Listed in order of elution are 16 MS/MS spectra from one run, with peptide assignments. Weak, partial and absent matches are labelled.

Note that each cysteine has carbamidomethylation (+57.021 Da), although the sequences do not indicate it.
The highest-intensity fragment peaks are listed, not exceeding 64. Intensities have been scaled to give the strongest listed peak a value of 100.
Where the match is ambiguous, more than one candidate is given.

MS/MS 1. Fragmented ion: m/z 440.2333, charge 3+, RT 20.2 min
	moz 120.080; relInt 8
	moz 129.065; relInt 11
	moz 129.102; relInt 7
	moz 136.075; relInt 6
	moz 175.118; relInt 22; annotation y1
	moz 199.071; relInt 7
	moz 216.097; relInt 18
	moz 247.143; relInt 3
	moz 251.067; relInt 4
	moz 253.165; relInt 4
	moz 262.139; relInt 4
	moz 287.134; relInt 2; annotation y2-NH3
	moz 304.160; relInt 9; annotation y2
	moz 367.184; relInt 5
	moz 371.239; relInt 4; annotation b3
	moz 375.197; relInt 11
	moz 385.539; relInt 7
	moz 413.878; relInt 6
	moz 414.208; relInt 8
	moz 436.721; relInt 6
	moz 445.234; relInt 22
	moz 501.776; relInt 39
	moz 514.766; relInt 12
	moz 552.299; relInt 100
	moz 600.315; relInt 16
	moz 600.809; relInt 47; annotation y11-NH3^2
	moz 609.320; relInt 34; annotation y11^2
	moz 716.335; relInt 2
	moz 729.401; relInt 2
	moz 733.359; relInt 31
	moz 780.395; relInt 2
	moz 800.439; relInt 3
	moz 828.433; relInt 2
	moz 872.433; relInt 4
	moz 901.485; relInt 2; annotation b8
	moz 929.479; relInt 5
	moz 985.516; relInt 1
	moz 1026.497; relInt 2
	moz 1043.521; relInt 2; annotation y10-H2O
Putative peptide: TRLWGSLSGGER - 90%

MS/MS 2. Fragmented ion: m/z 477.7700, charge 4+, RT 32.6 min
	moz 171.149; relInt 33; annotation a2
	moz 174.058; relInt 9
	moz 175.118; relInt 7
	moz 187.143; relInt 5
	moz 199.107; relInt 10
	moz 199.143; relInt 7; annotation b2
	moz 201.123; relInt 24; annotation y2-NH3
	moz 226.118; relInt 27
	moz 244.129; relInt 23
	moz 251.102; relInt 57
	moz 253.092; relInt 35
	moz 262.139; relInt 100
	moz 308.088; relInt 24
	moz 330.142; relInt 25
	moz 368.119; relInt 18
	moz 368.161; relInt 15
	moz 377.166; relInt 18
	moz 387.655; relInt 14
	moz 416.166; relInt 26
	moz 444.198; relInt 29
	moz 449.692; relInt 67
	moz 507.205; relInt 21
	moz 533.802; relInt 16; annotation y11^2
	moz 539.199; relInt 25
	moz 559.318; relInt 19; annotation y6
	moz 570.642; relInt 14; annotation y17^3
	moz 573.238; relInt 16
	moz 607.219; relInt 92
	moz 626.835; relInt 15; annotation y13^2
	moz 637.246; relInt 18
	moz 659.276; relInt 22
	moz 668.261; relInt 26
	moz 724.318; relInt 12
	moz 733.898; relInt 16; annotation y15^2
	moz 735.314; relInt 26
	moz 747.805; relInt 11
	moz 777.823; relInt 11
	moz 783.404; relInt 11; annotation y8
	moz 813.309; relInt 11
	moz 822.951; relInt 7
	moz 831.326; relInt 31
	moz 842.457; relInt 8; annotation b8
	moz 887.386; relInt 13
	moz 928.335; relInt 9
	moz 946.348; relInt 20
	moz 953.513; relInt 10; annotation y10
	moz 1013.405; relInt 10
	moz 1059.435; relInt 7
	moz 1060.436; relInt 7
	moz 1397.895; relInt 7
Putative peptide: VVDKTLADLGLSHAGNVAK - 90%

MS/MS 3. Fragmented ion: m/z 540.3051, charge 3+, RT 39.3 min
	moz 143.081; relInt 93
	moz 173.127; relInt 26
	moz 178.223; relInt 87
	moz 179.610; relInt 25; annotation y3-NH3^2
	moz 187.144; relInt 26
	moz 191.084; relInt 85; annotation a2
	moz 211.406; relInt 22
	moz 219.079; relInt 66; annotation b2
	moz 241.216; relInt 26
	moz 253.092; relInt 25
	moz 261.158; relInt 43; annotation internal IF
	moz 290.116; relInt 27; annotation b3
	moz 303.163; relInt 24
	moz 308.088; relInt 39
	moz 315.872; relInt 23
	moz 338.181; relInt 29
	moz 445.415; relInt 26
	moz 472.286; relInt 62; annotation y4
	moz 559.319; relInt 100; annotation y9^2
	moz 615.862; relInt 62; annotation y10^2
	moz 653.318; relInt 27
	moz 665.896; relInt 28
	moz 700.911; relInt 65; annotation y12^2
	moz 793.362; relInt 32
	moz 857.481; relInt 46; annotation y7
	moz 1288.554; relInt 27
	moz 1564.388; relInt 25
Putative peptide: SMAVIFIEQKPVTR - 90%

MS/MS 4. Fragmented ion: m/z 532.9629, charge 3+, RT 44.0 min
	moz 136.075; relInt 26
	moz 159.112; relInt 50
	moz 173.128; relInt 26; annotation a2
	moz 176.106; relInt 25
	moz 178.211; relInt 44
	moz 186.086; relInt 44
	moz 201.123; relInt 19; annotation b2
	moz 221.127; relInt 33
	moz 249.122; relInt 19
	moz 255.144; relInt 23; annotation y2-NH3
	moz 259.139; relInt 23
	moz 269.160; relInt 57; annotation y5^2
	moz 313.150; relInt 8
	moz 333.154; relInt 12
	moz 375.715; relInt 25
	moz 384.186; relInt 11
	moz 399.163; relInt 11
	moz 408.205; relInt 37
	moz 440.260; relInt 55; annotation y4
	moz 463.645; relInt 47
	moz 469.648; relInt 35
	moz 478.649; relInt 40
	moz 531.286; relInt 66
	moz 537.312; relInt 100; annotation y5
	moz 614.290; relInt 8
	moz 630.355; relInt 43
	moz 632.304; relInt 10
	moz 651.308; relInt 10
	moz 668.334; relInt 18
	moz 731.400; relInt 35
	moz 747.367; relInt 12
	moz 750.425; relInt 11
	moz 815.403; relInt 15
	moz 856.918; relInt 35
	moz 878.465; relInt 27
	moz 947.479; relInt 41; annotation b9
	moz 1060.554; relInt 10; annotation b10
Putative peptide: SLGKFDLADIPPAPR - 90%

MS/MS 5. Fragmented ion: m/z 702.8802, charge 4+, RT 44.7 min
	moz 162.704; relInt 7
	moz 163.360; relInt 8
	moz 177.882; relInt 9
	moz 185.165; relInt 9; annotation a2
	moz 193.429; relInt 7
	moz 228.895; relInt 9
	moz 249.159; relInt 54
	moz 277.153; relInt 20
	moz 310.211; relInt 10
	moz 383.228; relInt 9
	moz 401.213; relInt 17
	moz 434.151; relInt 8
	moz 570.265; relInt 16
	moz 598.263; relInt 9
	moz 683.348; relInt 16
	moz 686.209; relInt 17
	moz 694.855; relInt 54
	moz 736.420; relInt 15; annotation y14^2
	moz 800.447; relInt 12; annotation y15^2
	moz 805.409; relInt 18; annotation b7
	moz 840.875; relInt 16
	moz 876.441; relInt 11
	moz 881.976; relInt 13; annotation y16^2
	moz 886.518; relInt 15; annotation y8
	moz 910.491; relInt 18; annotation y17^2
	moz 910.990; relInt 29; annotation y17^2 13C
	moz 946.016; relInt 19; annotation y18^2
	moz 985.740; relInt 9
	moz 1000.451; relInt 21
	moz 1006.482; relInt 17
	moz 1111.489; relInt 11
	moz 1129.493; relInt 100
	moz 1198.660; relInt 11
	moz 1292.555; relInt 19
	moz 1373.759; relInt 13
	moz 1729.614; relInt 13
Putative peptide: VLKDEGYIAGYQVTGEAKPSLSIELK - 90%

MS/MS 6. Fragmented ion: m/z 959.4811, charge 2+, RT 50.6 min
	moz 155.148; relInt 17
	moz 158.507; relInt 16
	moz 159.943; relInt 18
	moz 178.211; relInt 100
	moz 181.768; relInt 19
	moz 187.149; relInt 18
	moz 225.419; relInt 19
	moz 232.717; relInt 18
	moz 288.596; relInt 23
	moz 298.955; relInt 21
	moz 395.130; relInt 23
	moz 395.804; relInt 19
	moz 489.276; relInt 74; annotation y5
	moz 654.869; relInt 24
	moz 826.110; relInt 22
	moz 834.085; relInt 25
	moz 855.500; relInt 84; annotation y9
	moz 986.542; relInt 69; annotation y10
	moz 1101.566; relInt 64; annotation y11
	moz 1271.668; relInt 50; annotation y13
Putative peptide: IGAGTSCGLDMGPLVTAAAR - 90%

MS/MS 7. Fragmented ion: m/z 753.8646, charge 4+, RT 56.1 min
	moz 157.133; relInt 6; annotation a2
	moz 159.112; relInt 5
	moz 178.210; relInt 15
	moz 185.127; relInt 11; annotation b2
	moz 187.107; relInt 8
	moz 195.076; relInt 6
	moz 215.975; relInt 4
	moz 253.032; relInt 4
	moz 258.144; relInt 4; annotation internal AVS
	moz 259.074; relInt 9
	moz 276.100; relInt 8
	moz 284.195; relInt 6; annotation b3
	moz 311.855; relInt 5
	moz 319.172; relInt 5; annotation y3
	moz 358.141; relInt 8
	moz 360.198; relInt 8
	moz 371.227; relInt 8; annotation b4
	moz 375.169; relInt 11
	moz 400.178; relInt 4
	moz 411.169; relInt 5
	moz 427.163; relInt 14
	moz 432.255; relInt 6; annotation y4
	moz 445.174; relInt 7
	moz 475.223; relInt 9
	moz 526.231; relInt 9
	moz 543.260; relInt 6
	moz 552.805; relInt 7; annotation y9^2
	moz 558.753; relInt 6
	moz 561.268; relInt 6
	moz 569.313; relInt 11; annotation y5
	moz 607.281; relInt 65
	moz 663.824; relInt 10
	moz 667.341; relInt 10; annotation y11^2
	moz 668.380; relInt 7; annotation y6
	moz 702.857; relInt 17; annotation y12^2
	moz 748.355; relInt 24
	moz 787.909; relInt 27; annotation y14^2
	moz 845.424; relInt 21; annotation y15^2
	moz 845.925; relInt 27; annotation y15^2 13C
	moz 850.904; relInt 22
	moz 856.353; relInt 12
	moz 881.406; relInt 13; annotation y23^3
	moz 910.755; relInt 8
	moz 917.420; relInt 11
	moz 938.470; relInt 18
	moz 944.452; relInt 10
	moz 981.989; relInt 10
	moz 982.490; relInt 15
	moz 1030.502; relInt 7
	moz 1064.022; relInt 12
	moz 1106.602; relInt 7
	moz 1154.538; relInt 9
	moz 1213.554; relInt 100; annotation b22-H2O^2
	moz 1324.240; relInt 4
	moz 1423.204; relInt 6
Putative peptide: IAVSPM[Oxidation]CQYSAVDGLANDWHLVHLGSR - 90%
Probable second peptide in the scan: QM[Oxidation]VSVATAMIPFLEHDDANR (3+, m/z 754.36): b2 276.100, y3 360.198, b3 375.169, y4 475.223, b5 561.268, y7 856.353

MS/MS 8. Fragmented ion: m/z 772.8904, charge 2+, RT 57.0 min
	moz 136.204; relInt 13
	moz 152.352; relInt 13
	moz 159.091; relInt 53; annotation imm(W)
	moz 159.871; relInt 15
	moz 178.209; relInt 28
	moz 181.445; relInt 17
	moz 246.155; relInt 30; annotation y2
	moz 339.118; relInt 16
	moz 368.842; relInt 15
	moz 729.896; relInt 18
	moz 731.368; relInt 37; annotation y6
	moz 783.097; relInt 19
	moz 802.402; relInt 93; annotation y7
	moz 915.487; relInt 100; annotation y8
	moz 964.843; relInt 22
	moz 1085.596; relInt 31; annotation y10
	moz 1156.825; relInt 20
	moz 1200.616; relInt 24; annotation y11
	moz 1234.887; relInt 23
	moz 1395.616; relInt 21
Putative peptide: TGWDGILAEQLDAR - 90%

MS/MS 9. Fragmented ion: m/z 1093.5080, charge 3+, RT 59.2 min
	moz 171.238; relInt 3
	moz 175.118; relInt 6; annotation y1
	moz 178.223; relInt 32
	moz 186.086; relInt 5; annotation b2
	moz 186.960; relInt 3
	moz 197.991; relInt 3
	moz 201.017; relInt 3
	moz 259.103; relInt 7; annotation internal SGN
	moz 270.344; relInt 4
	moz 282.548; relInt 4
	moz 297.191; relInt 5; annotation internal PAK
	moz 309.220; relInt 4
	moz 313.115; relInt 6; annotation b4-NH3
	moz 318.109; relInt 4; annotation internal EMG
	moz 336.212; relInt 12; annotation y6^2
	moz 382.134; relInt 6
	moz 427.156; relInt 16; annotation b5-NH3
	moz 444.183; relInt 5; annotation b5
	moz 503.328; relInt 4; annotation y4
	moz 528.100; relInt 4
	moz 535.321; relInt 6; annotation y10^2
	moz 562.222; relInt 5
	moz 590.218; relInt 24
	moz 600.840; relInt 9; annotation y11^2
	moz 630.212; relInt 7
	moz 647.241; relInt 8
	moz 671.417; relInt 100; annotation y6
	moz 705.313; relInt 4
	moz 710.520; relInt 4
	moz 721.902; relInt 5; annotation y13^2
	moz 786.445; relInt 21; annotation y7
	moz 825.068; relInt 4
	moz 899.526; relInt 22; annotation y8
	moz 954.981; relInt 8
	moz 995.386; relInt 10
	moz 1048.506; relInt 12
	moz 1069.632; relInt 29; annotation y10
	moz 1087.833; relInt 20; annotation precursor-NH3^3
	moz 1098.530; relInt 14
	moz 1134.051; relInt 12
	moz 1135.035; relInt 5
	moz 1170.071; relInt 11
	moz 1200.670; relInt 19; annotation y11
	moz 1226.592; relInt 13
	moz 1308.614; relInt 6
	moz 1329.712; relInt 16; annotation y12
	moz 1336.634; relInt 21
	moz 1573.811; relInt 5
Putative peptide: QGSGNFGYNAATGEYGDM[Oxidation]IEMGILDPAKVTR - 90%

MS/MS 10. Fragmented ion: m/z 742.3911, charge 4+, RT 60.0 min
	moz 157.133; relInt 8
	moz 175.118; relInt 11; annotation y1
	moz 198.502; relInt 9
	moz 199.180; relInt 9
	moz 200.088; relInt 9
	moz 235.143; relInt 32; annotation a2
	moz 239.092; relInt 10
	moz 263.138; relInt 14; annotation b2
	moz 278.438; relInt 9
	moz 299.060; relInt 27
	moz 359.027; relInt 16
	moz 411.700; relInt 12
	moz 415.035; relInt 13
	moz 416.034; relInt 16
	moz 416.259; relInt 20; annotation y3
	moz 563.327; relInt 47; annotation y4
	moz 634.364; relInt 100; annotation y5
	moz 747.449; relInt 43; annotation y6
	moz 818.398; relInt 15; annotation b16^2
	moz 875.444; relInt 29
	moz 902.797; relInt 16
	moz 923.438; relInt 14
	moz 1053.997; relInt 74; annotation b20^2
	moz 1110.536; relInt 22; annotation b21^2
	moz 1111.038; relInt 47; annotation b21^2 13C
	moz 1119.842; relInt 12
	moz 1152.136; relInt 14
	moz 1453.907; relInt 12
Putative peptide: VYAGAPHGFAVTHAQQLNEDLLAFLQR - 90%

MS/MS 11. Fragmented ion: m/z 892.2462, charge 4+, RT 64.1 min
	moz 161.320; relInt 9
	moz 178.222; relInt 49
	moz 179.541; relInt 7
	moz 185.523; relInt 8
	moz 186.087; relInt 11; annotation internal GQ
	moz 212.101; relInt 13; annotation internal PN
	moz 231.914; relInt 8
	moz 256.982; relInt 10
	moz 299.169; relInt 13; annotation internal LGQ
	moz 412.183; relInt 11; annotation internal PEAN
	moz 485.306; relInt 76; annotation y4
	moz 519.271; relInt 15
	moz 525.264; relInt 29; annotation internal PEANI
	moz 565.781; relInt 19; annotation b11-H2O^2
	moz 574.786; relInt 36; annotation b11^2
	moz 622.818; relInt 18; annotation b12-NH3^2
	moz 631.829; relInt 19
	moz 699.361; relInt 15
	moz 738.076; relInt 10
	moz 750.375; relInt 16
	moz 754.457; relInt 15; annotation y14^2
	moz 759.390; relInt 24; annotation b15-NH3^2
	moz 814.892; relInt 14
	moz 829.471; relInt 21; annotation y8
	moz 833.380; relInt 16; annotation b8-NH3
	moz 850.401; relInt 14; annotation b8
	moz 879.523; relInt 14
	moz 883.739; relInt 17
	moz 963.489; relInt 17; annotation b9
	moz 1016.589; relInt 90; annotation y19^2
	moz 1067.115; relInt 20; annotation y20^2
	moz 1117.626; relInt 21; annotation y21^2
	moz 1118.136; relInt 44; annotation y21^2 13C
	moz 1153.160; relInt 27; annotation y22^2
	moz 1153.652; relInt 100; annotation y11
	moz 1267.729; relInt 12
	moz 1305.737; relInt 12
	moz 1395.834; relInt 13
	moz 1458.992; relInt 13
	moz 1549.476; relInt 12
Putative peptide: QVGDHLAELGQLATTPEANIIKLPNISASVPQLK - 90%

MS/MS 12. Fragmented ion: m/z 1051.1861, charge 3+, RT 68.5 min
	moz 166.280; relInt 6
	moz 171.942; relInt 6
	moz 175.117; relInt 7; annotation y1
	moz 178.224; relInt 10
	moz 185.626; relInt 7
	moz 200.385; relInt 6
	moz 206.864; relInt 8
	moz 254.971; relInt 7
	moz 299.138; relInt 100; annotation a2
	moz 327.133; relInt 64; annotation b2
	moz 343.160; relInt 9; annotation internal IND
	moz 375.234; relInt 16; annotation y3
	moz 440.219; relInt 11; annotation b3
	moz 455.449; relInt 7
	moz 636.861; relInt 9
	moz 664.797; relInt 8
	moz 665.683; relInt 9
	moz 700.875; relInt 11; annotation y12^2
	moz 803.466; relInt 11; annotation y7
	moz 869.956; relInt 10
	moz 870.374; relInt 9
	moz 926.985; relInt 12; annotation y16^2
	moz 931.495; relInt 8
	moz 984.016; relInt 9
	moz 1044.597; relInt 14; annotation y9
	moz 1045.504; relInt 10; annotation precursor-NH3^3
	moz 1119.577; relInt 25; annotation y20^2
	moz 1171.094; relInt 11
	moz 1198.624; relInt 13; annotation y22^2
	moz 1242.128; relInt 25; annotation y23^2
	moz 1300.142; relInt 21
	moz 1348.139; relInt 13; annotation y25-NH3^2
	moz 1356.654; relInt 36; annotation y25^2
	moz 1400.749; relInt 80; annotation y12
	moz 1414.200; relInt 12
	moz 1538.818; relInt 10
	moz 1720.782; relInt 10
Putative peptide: YYINDSGTGNTLDLSHPCVLQLVTDSLR - 90%

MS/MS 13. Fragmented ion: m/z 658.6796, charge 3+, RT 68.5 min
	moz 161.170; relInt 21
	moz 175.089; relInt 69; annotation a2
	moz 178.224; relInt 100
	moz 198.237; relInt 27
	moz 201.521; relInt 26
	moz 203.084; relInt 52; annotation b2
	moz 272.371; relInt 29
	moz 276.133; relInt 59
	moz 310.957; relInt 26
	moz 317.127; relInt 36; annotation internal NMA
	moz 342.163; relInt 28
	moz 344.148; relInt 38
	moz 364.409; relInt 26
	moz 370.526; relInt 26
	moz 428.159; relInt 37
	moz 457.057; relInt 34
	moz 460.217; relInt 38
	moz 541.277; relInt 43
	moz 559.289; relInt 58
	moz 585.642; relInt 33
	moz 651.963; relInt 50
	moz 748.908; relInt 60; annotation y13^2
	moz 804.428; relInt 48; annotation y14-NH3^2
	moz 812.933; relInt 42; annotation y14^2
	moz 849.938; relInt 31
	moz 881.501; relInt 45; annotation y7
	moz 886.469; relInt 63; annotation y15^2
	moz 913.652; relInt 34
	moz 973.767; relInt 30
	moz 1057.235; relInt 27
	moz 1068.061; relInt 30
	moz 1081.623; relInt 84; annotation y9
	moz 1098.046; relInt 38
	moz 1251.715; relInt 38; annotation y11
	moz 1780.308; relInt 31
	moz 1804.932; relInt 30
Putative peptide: AMFQNMAVSLIEHELIK - 90%

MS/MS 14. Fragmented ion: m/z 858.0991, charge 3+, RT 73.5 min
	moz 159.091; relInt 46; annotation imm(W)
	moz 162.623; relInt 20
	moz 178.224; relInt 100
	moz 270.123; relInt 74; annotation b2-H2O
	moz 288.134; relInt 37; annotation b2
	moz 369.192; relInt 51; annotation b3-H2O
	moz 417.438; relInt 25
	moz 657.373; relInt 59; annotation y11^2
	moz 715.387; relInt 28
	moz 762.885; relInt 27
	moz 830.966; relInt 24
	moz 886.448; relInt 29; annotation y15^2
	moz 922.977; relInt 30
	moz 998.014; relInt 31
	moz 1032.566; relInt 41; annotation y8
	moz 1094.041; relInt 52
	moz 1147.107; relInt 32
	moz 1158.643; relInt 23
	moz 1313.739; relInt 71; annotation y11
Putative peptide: WTVVDEADLDDPAIETWLDKIK - 60%

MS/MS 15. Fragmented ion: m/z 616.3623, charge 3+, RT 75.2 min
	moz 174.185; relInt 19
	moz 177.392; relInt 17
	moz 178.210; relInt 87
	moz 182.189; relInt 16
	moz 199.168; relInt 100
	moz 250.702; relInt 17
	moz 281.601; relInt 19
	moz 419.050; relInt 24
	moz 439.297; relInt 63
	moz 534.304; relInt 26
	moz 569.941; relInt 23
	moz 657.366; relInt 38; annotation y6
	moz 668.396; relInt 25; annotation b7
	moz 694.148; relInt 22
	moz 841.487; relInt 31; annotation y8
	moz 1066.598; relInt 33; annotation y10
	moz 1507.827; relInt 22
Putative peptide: LLDALAAIPQALGISPQR - 60%

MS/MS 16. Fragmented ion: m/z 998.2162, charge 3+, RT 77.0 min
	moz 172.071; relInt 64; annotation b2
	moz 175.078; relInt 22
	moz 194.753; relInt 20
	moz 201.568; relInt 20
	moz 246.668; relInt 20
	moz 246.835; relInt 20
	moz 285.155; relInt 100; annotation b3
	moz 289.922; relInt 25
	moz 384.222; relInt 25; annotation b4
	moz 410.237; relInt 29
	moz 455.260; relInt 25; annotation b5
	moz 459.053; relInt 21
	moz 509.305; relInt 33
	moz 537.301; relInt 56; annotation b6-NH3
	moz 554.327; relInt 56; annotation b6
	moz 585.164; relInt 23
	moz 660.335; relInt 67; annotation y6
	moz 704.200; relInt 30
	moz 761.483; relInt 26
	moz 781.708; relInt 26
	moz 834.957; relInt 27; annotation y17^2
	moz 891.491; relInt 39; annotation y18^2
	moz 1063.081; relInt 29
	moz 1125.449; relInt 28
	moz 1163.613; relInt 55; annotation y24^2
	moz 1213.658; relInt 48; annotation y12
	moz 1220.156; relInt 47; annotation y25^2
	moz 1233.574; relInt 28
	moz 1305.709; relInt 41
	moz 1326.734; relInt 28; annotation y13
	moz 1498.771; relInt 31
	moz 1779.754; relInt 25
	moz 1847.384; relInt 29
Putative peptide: GNLVAVISDGTAILGLGDLGPLASKPVMEGK - 90%

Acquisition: The protein sample was treated with trypsin for digestion. For these measurements the instrument was Orbitrap Fusion Lumos and fragmentation was done by HCD.